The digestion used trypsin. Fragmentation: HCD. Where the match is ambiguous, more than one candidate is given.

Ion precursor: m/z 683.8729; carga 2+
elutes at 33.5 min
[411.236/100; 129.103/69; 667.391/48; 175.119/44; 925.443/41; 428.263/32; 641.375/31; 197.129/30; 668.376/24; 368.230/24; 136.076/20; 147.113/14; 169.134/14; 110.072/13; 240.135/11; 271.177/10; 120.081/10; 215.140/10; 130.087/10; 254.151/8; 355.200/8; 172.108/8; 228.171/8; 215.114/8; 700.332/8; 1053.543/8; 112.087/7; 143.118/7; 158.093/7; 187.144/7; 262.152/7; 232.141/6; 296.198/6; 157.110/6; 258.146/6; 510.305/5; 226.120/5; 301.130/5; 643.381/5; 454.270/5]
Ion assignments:
147.113: y1 +K
700.332: y6
925.443: y8 +PQ
1053.543: y9 +K
215.140: b2 +LT
129.103: y1-H2O
130.087: y1-NH3
258.146: y2-H2O
197.129: b2-H2O
296.198: b3-H2O
187.144: a2
120.081: immonium F
136.076: immonium Y
Peptide candidates: {"LTVKPQYGFGEK": 0.90}
Mods: none
Formula: C64H99N15O18
Precursor mass error: +1.5 ppm
Matched intensity: 34%
Cleavages seen: 5 of 11